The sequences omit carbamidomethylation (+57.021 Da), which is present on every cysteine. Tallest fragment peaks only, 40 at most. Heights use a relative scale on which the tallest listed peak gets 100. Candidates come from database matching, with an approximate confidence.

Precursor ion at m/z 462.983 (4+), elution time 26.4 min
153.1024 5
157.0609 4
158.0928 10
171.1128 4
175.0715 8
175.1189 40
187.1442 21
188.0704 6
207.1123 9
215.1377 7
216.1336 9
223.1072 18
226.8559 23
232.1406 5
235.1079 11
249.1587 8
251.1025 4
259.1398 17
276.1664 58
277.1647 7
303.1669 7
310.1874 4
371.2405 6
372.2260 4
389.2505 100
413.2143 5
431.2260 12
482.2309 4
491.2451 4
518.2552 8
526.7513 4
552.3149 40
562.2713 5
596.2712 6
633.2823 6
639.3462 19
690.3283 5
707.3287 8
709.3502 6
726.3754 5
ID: SSKQSN(deam)GKYAASSYLTR
Match probability: 95%
Modifications: deamidation on N6; Chemical formula: C78H125N23O29; Order not shown by the fragments: G7-A10
Fragment assignments: 157.0609: b2-18 | 158.0928: y1-17 | 175.0715: b2 | 175.1189: y1 | 187.1442: internal LT-28 | 207.1123: b4-18^2 | 215.1377: internal LT | 216.1336: internal SK | 223.1072: internal SY-28 | 235.1079: internal YA | 251.1025: internal SY | 259.1398: y2-17 | 276.1664: y2 | 303.1669: b3 | 371.2405: y3-18 | 372.2260: y3-17 | 389.2505: y3 | 413.2143: b4-18 | 431.2260: b4 | 482.2309: b9-18^2 | 518.2552: b5 | 526.7513: b10^2 | 552.3149: y4 | 562.2713: b11^2 | 633.2823: b6 | 639.3462: y5 | 709.3502: y6-17 | 726.3754: y6

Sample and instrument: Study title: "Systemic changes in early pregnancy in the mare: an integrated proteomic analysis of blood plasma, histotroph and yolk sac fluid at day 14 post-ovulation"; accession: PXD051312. Organism: Equus caballus. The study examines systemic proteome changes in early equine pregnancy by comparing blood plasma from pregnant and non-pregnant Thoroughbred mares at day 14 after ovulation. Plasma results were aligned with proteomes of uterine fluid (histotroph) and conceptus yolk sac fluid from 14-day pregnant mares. Sample details: health: non-pregnant; time: day 14 post-ovulation. The proteins were cleaved with trypsin. For these spectra the fragmentation method was HCD.